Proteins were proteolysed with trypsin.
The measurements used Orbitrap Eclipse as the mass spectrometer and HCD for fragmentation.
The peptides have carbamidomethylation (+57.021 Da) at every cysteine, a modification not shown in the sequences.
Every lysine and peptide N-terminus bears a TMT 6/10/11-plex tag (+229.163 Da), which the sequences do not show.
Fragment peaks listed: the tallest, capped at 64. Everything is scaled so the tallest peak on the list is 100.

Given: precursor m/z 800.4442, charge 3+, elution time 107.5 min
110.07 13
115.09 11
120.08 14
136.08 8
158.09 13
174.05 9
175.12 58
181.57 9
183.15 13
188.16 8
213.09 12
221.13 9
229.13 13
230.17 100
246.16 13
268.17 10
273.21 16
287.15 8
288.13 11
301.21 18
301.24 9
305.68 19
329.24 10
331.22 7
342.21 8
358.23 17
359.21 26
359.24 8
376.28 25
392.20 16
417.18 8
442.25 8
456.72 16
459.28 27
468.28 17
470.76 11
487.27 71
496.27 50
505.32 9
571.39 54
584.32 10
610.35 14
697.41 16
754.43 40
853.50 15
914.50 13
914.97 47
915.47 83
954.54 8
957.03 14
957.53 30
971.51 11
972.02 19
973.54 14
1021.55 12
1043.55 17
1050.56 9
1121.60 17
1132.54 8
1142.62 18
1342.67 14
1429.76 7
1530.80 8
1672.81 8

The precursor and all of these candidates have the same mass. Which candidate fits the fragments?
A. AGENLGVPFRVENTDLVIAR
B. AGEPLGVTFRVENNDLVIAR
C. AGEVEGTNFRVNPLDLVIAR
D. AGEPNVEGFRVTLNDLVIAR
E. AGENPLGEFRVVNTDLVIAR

It is B, AGEPLGVTFRVENNDLVIAR.

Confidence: 0.99
Assigned peaks: 120.08 -> imm F, 158.09 -> y1-17, 175.12 -> y1, 229.13 -> y2-17, 230.17 -> cleaved tag, 246.16 -> y2, 268.17 -> internal PLG, 273.21 -> a1, 301.21 -> b1, 342.21 -> y3-17, 358.23 -> b2, 359.24 -> y3, 459.28 -> a3, 487.27 -> b3, 571.39 -> y5, 584.32 -> b4, 697.41 -> b5, 754.43 -> b6, 853.50 -> b7, 914.50 -> y8, 914.97 -> b15(2+), 915.47 -> b15(2+) isotope, 954.54 -> b8, 957.03 -> y17(2+), 957.53 -> y17(2+) isotope, 971.51 -> b16(2+), 972.02 -> b16(2+) isotope, 1021.55 -> y18(2+), 1043.55 -> y9, 1142.62 -> y10